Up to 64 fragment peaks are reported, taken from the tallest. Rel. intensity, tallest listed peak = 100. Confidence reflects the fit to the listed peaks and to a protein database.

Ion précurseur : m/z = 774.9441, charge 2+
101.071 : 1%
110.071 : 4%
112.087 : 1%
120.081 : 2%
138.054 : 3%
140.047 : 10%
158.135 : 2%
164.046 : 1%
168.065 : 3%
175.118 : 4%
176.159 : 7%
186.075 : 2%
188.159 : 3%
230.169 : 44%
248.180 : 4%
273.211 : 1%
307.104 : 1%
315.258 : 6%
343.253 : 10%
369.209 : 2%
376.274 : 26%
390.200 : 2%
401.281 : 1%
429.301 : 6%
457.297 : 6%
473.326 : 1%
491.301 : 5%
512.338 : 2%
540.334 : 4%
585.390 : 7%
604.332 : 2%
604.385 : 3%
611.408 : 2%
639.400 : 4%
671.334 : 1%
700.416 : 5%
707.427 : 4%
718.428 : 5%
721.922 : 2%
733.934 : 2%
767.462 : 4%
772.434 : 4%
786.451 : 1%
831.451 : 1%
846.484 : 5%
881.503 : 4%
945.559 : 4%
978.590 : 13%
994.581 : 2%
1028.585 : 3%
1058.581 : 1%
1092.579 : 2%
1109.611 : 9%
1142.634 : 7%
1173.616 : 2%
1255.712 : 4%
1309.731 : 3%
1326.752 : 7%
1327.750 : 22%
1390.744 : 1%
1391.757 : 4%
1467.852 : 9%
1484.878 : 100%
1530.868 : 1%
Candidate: (tmt)-LNM(ox)VQNLDK(tmt), probability 0.99
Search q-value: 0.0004
Taxon: Nematostella vectensis
Peak labels:
230.17 cleaved tag
376.27 y1+
343.25 b1+
1109.61 b8-CH4SO+
1142.63 y8-CH4SO+
315.26 a1+
429.30 a2+
457.30 b2+
718.43 y4+
491.30 y2+
846.48 y5+
700.42 y4-H2O+
767.46 b5-CH4SO+
540.33 b3-CH4SO+
639.40 b4-CH4SO+
945.56 y6+
881.50 b6-CH4SO+
1028.59 y7-CH4SO+
604.39 y3+
1173.62 b8+
604.33 b3+
994.58 b7-CH4SO+
1092.58 y7+
101.07 imm. Q
1058.58 b7+
831.45 b5+

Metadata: Sample organism: Nematostella vectensis. Sample conditions: material: decellularized mesoglea (extracellular matrix). The peptides come from proteins digested with trypsin. These spectra were measured on Q Exactive.